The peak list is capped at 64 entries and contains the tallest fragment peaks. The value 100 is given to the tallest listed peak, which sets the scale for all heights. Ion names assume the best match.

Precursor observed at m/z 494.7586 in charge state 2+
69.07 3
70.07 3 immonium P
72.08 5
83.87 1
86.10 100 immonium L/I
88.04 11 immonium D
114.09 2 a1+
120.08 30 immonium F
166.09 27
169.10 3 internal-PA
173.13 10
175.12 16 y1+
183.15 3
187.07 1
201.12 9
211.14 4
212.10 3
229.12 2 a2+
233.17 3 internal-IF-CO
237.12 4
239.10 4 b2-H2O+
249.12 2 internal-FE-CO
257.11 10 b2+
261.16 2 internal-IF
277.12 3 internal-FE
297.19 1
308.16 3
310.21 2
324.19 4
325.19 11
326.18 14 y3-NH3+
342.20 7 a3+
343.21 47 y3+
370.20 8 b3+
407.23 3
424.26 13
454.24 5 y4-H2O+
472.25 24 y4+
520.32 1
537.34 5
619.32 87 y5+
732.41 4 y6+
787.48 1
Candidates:
* [+27.9949]-IDIFEPAR	good
Precursor error: +0.1 ppm
Matched intensity: 77%
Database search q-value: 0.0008
Stretches of unproven order: I1-D2, P6-A7

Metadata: Source species: Sordaria macrospora. Experimental condition: material: mycelium; medium: Sordaria Westergaard's medium with 50 nM biotin and 40 mg/L arginine; time: 4 days growth; treatment: biotin boost 10 µM, 30 min; extract: biotin affinity purification (Strep-Tactin). The protein sample was treated with trypsin for digestion. MS instrument: Q Exactive HF. Charge deconvolution was applied to those fragments whose charge was readable.